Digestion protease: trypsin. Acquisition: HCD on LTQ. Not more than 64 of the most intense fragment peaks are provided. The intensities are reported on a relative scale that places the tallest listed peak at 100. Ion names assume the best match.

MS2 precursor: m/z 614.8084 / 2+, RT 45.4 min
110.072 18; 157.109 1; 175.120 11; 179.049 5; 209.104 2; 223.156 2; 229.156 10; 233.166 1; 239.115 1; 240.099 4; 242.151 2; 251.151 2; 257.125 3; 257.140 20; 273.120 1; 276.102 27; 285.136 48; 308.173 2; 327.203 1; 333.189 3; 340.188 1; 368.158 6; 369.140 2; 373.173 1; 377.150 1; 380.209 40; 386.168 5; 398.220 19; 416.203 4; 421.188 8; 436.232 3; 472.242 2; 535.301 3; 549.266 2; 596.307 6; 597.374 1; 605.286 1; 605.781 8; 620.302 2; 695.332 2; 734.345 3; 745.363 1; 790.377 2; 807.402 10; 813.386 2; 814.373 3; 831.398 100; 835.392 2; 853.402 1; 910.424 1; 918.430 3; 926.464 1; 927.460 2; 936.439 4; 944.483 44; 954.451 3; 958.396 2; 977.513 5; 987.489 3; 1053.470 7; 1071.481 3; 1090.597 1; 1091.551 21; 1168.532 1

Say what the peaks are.
m/z 175.120: y1
m/z 333.189: y3
m/z 549.266: y5
m/z 620.302: y6
m/z 734.345: y7
m/z 831.398: y8
m/z 416.203: y8 2+
m/z 944.483: y9
m/z 1091.551: y10
m/z 285.136: b2
m/z 398.220: b3
m/z 157.109: y1-H2O
m/z 813.386: y8-H2O
m/z 814.373: y8-NH3
m/z 926.464: y9-H2O
m/z 927.460: y9-NH3
m/z 380.209: b3-H2O
m/z 257.140: a2
m/z 273.120: internal NAS
m/z 110.072: Imm-H

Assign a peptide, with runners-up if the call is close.
#1 HFIPNASETGR - very high

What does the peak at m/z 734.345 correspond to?
m/z 734.345, ion y7, the last 7 residues (NASETGR), charge 1+.